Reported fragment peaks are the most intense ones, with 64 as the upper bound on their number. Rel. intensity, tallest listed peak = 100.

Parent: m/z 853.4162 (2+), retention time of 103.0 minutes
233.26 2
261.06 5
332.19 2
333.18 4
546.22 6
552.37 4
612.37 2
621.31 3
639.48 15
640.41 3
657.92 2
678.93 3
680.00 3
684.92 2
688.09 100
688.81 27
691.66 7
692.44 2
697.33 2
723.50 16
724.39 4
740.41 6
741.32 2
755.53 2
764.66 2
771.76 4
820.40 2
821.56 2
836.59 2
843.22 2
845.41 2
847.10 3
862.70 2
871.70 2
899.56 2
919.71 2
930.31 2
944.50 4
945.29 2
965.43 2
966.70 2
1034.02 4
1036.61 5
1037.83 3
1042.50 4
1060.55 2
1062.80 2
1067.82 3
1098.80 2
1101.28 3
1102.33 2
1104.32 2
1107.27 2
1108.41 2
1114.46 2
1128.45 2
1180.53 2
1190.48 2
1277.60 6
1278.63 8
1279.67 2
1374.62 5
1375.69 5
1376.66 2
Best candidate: IFAPPNTSDMEAVWK
Conf.: 99%
Runners-up: none in contention
Mods: none
Calculated mass: 1704.8181 Da
Precursor mass error: -0.2 ppm
Matched intensity: 49%
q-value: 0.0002
Taxon: Homo sapiens
Measured neutral mass: 1704.818 Da
Termini: one end was not made by the enzyme
Order not shown by the fragments: I1-F2, N6-T7, S8-V13, W14-K15
Labelled peaks:
233.26 2 a_2
261.06 5 b_2
332.19 2 b_3
333.18 4 y_2
546.22 6 ?
552.37 4 ?
612.37 2 ?
621.31 3 ?
639.48 15 y_11²⁺
640.41 3 ?
657.92 2 ?
678.93 3 ?
680.00 3 ?
684.92 2 ?
688.09 100 y_12²⁺
688.81 27 ?
691.66 7 ?
692.44 2 ?
697.33 2 ?
723.50 16 y_13²⁺ or b_7-H2O
724.39 4 ?
740.41 6 ?
741.32 2 ?
755.53 2 ?
764.66 2 ?
771.76 4 ?
820.40 2 ?
821.56 2 ?
836.59 2 ?
843.22 2 ?
845.41 2 ?
847.10 3 ?
862.70 2 ?
871.70 2 ?
899.56 2 ?
919.71 2 ?
930.31 2 ?
944.50 4 ?
945.29 2 ?
965.43 2 y_8
966.70 2 ?
1034.02 4 ?
1036.61 5 ?
1037.83 3 ?
1042.50 4 ?
1060.55 2 ?
1062.80 2 ?
1067.82 3 ?
1098.80 2 ?
1101.28 3 ?
1102.33 2 ?
1104.32 2 ?
1107.27 2 ?
1108.41 2 ?
1114.46 2 ?
1128.45 2 ?
1180.53 2 y_10
1190.48 2 ?
1277.60 6 y_11
1278.63 8 ?
1279.67 2 ?
1374.62 5 y_12
1375.69 5 y_12 M+1
1376.66 2 ?

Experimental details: Source species: Homo sapiens. Sample conditions: strain: HEK293 Flp-In T-REx; material: centrosome-nucleus complexes; extract: streptavidin pull-down (BioID). The peptides result from digestion with trypsin. Acquisition details: instrument Orbitrap Fusion, fragmentation CID. MS2 resolution: low (0.5 m/z tolerance).